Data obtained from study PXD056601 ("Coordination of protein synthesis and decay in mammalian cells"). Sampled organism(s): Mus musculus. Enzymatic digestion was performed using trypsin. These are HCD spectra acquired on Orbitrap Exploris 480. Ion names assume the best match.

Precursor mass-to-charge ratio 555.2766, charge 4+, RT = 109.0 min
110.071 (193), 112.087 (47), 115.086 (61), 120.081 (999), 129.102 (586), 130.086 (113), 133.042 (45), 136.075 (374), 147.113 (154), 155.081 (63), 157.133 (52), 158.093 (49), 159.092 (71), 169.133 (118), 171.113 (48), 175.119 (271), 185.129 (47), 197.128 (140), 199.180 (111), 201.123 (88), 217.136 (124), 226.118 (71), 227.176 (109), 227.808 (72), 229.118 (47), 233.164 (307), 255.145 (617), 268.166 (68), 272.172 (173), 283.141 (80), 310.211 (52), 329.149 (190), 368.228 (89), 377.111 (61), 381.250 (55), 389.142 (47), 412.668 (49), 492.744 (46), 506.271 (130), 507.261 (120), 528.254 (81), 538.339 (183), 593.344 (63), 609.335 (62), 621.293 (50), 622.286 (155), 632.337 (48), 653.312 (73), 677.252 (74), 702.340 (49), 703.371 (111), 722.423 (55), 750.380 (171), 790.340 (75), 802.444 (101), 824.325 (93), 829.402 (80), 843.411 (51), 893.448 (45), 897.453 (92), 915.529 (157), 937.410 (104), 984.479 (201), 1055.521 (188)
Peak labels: 147.113 -> y1 +K; 507.261 -> y4 +SC[Carbamidomethyl]L; 622.286 -> y5 +D; 750.380 -> y6 +K; 897.453 -> y7 +F; 984.479 -> y8 +S; 492.744 -> y8^2; 1055.521 -> y9 +A; 829.402 -> y14^2; 893.448 -> y15^2 +K; 653.312 -> y17^3 +GD; 702.340 -> y18^3 +F; 937.410 -> b8; 129.102 -> y1-H2O; 130.086 -> y1-NH3; 632.337 -> y11-H2O^2; 233.164 -> a2; 377.111 -> internal-TC[Carbamidomethyl]D; 120.081 -> immonium F; 133.042 -> immonium C(cam)
Rank 1: LFGDKTC[Carbamidomethyl]DLLASFKDSC[Carbamidomethyl]LK (prob. 99%)
Modified residues: carbamidomethylation on C7 and carbamidomethylation on C17
Precursor mass error: -1.7 ppm
Explained intensity: 43%
Bonds covered: 12 of 18
Residues the ladder does not order: G3-D4, T6-D8, S16-L18